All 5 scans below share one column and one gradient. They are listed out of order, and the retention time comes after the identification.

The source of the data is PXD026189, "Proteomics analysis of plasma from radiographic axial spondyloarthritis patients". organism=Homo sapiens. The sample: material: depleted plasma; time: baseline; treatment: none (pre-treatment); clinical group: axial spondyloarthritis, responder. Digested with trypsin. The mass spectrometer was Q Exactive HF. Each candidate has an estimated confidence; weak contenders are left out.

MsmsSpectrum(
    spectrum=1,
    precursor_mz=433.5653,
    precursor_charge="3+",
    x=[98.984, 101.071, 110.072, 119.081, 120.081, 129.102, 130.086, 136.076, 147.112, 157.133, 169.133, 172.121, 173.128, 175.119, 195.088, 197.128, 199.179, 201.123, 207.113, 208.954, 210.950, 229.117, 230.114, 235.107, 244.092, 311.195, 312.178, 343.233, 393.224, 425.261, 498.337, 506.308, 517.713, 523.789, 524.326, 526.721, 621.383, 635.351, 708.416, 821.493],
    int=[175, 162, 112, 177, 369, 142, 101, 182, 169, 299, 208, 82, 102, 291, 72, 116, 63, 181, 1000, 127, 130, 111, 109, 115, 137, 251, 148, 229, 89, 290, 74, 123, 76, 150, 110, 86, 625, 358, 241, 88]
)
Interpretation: SFQDLSPVIHR
Confidence in the match: 99%
What each peak is: imm. Q = 101.071, imm. H = 110.072, imm. F = 120.081, internal PV-CO = 169.133, internal LS-CO = 173.128, y1 = 175.119, internal PV = 197.128, internal LS = 201.123, a2 = 207.113, internal DL = 229.117, b2 = 235.107, internal QD = 244.092, y5^2+ = 311.195, y2 = 312.178, y3 = 425.261, y9-H2O^2+ = 523.789, y4 = 524.326, y5 = 621.383, y6 = 708.416, y7 = 821.493
Recorded at 47.2 min

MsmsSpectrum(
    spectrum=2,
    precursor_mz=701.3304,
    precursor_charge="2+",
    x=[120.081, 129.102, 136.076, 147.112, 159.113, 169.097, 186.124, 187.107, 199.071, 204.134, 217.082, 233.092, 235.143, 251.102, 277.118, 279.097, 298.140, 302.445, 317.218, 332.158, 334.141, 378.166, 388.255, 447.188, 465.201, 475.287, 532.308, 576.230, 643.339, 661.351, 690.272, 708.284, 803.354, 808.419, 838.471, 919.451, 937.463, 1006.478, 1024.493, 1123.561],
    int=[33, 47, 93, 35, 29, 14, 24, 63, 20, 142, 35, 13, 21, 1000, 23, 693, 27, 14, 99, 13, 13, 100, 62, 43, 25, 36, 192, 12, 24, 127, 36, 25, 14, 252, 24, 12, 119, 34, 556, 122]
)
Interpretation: DYVSQ[+0.9840]FEGSALGK
Confidence in the match: 99%
What each peak is: imm. F = 120.081, y1-H2O = 129.102, imm. Y = 136.076, y1 = 147.112, y2-H2O = 186.124, y2-NH3 = 187.107, internal SQ[+0.9840]-H2O = 199.071, y2 = 204.134, internal SQ[+0.9840] = 217.082, a2 = 251.102, internal Q[+0.9840]F = 277.118, b2 = 279.097, y3 = 317.218, internal FEG = 334.141, b3 = 378.166, y4 = 388.255, b4-H2O = 447.188, b4 = 465.201, y5 = 475.287, y6 = 532.308, b5-H2O = 576.230, y7-H2O = 643.339, y7 = 661.351, y8 = 808.419, y9-H2O = 919.451, y9 = 937.463, y10-H2O = 1006.478, y10 = 1024.493, y11 = 1123.561
Recorded at 73.1 min

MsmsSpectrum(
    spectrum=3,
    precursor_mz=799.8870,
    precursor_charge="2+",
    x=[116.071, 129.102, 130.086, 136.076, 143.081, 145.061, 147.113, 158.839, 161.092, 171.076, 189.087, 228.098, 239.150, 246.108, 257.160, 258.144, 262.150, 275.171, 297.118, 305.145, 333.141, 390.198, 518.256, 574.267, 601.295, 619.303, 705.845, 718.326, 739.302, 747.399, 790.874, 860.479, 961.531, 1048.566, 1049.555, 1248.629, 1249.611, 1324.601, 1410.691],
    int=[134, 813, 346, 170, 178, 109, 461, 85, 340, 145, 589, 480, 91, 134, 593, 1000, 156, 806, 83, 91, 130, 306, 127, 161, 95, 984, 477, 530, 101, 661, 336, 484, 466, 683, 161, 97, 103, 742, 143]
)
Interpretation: STGSW[+31.9898]STLKTQDQK
Confidence in the match: 90%
What each peak is: y1-H2O = 129.102, y1-NH3 = 130.086, internal GS = 145.061, y1 = 147.113, a2 = 161.092, b2-H2O = 171.076, b2 = 189.087, b3-H2O = 228.098, b3 = 246.108, y2-H2O = 257.160, y2-NH3 = 258.144, y2 = 275.171, a4 = 305.145, b4 = 333.141, y3 = 390.198, y4 = 518.256, y5-H2O = 601.295, y5 = 619.303, y12^2+ = 705.845, b13-NH3^2+ = 718.326, y6 = 747.399, prec-H2O^2+ = 790.874, y7 = 860.479, y8 = 961.531, y9 = 1048.566, y10-H2O = 1248.629, y10-NH3 = 1249.611, b12 = 1324.601, y12 = 1410.691
Recorded at 23.4 min

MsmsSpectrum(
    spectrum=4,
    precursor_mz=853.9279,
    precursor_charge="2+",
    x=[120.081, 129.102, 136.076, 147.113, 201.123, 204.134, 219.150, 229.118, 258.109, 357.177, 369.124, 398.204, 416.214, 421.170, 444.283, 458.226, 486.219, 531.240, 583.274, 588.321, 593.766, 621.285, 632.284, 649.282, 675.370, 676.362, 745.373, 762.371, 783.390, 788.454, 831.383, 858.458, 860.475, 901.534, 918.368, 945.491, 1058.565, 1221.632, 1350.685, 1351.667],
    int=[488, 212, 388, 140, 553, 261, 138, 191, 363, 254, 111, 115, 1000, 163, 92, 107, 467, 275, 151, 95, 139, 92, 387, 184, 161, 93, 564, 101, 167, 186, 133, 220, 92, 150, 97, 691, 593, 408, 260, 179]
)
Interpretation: N[+0.9840]IQEYLSILTDPDGK
Confidence in the match: 98%
What each peak is: y1-H2O = 129.102, imm. Y = 136.076, y1 = 147.113, a2 = 201.123, y2 = 204.134, b2 = 229.118, internal QE = 258.109, b3 = 357.177, y4-H2O = 398.204, y4 = 416.214, internal QEY = 421.170, a4 = 458.226, b4 = 486.219, y5 = 531.240, a5 = 621.285, y6 = 632.284, b5 = 649.282, y7 = 745.373, b6 = 762.371, b7-H2O = 831.383, y8 = 858.458, y9 = 945.491, y10 = 1058.565, y11 = 1221.632, y12 = 1350.685
Recorded at 88.2 min

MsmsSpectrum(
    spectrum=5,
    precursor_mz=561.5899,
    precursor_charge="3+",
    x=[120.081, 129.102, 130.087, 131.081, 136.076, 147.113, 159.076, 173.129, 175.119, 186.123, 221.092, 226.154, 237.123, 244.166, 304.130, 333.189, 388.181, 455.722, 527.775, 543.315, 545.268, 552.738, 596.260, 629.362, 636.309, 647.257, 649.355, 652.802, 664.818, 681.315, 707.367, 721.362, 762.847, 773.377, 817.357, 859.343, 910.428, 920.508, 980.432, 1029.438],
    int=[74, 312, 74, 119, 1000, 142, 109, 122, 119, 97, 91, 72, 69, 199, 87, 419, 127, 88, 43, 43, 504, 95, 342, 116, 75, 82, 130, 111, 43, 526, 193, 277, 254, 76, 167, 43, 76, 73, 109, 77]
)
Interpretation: GTYGLSC[+57.0215]QRDPN[+0.9840]TGR
Confidence in the match: 98%
What each peak is: a2 = 131.081, imm. Y = 136.076, b2 = 159.076, y1 = 175.119, internal YG = 221.092, b3-H2O = 304.130, y3 = 333.189, y5 = 545.268, y9^2+ = 552.738, y10^2+ = 596.260, y11^2+ = 652.802, y12^2+ = 681.315, y13^2+ = 762.847
Recorded at 23.1 min